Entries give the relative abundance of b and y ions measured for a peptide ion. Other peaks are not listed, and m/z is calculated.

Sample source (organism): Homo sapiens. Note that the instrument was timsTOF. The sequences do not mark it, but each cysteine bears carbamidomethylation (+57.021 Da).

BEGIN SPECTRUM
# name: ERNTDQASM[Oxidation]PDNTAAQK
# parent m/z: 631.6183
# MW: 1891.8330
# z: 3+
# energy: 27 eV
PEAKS
417.246(40%) "y4"
422.712(100%) "y8^2+"
451.702(47%) "b8^2+"
525.219(38%) "b9^2+"
575.264(55%) "y11^2+"
616.269(27%) "b5"
632.336(59%) "y6"
744.327(60%) "b6"
747.363(47%) "y7"
815.364(66%) "b7"
844.416(62%) "y8"
873.871(55%) "b16^2+"
902.396(65%) "b8"
991.451(42%) "y9"
1049.432(62%) "b9"
1078.483(41%) "y10"
END SPECTRUM

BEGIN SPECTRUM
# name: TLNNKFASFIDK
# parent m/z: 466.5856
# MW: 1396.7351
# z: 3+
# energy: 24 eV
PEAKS
262.140(57%) "y2"
375.224(16%) "y3"
592.309(100%) "y10^2+"
609.324(54%) "y5"
648.851(63%) "y11^2+"
680.361(50%) "y6"
827.430(35%) "y7"
876.457(16%) "b8"
955.525(25%) "y8"
END SPECTRUM

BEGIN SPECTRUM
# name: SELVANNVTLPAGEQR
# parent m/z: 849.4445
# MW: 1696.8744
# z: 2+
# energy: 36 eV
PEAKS
217.082(44%) "b2"
303.178(49%) "y2"
429.234(61%) "b4"
432.220(61%) "y3"
489.242(54%) "y4"
500.271(49%) "b5"
657.331(82%) "y6"
728.357(25%) "b7"
770.416(56%) "y7"
827.426(76%) "b8"
871.463(100%) "y8"
928.473(30%) "b9"
970.532(30%) "y9"
1041.557(35%) "b10"
1084.575(48%) "y10"
1198.617(39%) "y11"
1269.655(47%) "y12"
1368.723(33%) "y13"
END SPECTRUM

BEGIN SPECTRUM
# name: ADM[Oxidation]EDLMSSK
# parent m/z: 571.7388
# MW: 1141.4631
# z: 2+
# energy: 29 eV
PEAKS
321.177(100%) "y3"
452.217(33%) "y4"
578.176(70%) "b5"
680.328(69%) "y6"
809.371(56%) "y7"
956.406(59%) "y8"
END SPECTRUM

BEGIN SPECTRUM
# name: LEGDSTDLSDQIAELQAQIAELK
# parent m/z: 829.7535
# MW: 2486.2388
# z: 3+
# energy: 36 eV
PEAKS
243.134(52%) "b2"
260.197(63%) "y2"
351.213(57%) "y6^2+"
389.239(74%) "y3"
450.761(57%) "y8^2+"
460.277(48%) "y4"
502.214(35%) "b5"
507.303(95%) "y9^2+"
573.361(63%) "y5"
603.262(53%) "b6"
607.343(65%) "y11^2+"
663.885(75%) "y12^2+"
701.419(58%) "y6"
718.289(100%) "b7"
727.914(90%) "y13^2+"
772.456(81%) "y7"
831.373(39%) "b8"
900.515(43%) "y8"
918.405(37%) "b9"
1013.599(52%) "y9"
1033.432(66%) "b10"
1123.063(69%) "y21^2+"
1142.642(54%) "y10"
1161.491(73%) "b11"
1213.679(52%) "y11"
1274.575(38%) "b12"
1326.763(35%) "y12"
1345.612(25%) "b13"
1454.821(46%) "y13"
1474.654(55%) "b14"
END SPECTRUM